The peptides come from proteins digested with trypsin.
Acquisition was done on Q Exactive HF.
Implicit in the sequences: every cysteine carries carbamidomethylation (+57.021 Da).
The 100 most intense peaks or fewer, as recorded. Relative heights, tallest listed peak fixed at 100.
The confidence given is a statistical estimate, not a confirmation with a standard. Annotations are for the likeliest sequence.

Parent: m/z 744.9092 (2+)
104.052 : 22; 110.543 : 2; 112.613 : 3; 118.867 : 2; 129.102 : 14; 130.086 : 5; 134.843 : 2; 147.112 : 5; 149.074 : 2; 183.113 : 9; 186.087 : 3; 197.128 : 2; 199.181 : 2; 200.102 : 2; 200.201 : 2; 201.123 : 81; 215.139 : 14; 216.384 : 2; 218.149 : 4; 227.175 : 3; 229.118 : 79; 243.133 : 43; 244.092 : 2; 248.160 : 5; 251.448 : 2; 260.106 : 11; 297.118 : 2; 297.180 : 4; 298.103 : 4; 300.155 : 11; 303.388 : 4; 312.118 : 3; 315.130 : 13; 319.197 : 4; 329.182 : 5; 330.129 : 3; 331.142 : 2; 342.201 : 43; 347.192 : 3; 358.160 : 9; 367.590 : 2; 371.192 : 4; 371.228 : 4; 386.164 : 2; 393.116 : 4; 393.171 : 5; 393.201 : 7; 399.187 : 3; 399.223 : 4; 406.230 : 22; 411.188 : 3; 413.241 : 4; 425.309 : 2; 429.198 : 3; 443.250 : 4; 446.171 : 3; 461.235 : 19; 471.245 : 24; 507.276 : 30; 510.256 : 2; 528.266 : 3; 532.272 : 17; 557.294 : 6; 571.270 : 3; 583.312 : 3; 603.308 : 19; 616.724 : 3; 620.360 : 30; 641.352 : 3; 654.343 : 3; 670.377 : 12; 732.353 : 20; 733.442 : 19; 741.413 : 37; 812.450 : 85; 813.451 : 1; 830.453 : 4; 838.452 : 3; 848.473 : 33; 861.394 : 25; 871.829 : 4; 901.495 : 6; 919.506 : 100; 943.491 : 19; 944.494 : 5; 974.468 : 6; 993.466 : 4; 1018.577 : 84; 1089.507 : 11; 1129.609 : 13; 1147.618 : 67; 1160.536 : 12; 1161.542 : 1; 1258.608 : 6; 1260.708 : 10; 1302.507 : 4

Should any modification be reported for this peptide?
No, nothing to report.

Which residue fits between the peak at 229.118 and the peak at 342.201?
Spacing 113.083 -> leucine or isoleucine (L/I), residue mass 113.084.

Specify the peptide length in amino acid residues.
It contains 14 residues.

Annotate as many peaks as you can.
129.102: y1-H2O
130.086: y1-NH3
147.112: y1
197.128: internal LT-H2O
199.181: internal LL-CO
201.123: a2
215.139: internal LT
227.175: internal LL
229.118: b2
243.133: internal LE
248.160: y2
300.155: internal EVA
319.197: y3
342.201: b3
399.223: internal VADI
406.230: y4
413.241: internal LEVA
443.250: a4
471.245: b4
507.276: y5
620.360: y6
641.352: b6
733.442: y7
830.453: y8-H2O
848.473: y8
901.495: y9-H2O
919.506: y9
1018.577: y10
1129.609: y11-H2O
1147.618: y11
1260.708: y12

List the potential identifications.
1. DLLEVADILTSATK, probability 0.99
Looks chimeric with: KLEADLAAMQADLEEAANEAK (3+), giving y2 218.149, y3 347.192, b3 371.228, y4 461.235, y5 532.272, b5 557.294, y6 603.308, b6 670.377, y7 732.353, b7 741.413, b8 812.450, y8 861.394, b9 943.491, y10 1089.507, y11 1160.536